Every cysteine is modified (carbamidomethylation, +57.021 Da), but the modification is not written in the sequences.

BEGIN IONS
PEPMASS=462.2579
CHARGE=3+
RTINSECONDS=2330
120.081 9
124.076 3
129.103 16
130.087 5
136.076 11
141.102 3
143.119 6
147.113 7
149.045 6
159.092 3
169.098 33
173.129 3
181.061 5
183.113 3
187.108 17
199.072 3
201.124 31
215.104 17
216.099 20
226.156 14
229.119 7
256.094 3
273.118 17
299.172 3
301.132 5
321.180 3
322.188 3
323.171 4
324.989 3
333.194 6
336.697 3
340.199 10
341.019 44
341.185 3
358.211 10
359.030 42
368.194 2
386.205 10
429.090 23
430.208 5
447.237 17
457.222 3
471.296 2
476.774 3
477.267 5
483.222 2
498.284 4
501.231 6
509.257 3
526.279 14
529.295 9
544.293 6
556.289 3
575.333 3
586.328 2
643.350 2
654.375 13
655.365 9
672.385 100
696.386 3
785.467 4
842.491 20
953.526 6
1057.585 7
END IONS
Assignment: VDISQGIPKQ[Deamidated]VSI
Confidence: probable, 90%
Other candidates: none
Mods: deamidation on Q10
Bonds covered: 8 of 12
From protein: 60S ribosomal export protein NMD3 (NMD3, Q96D46)
Residues: 40-52
Observed mass: 1383.752 Da
Residues the ladder does not order: S4-Q5, Q10-I13
Interpreted peaks: 187.108 (a2), 201.124 (y2-H2O), 215.104 (b2), 273.118 (int SQG), 336.697 (y6 2+), 430.208 (y4-NH3), 447.237 (y4), 476.774 (y9-H2O 2+), 477.267 (y9-NH3 2+), 529.295 (y10 2+), 575.333 (y5), 643.350 (y12 2+), 654.375 (y6-H2O), 655.365 (y6-NH3), 672.385 (y6), 785.467 (y7), 842.491 (y8), 953.526 (y9-NH3), 1057.585 (y10)

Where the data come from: The sample was obtained from Homo sapiens. Fragment ions were generated by HCD.